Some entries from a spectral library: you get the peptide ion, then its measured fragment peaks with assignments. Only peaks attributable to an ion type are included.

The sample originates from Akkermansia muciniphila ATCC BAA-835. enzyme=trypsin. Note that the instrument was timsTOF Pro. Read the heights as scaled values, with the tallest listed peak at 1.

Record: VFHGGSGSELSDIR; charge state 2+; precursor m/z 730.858
288.204/0.034 y2
384.203/0.052 b3
441.223/0.027 b4
585.279/0.021 b6
603.347/0.011 y5
681.326/0.029 y13 2+
858.373/0.017 b9
1077.516/0.042 y11
1173.521/0.011 b12
1214.571/0.178 y12
1460.706/1.000 prec
Confidence: confident, 99%

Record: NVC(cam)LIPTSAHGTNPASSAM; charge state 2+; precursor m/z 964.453
246.106/0.018 internal ASS
374.148/0.100 b3
387.205/0.032 internal C(cam)LI
395.155/0.018 y4
459.238/0.017 a4
487.230/0.501 b4
563.245/0.130 y6
572.318/0.109 a5
583.285/0.022 b5-NH3
600.315/0.520 b5
767.371/0.023 b15 2+
835.354/0.017 y9
854.411/0.024 b17 2+
955.442/0.055 prec-H2O 2+
1025.437/0.014 y11-H2O
1328.591/0.097 y14
1689.784/0.082 b17-H2O
1714.775/0.097 y17
1760.835/0.084 b18-H2O
1778.852/0.097 b18
1927.896/1.000 prec
Confidence: confident, 99%